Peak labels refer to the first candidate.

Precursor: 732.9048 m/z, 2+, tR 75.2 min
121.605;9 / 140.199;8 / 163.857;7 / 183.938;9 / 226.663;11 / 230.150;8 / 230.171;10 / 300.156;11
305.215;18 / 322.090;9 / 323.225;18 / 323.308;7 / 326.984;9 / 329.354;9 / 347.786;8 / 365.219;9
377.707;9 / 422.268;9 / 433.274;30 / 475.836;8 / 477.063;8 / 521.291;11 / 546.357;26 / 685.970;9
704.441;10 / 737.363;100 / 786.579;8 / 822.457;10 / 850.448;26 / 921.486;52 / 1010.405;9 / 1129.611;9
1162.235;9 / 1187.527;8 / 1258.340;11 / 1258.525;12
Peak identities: b4 at 737.363 | b6 at 921.486 | b5 at 850.448 | tag ion at 305.215 | y3-H2O at 300.156 | b2 at 521.291 | a5 at 822.457
Match: [TMTpro]-TDSEIALLEGL
Reliability: 55%
Measured neutral mass: 1463.795 Da

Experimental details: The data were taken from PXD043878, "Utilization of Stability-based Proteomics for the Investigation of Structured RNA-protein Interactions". Species: Homo sapiens. Sample conditions: strain: LNCaP; material: nuclear lysate. Peptides were produced with trypsin as the protease. Fragmentation by HCD; spectra measured on Orbitrap Exploris 480.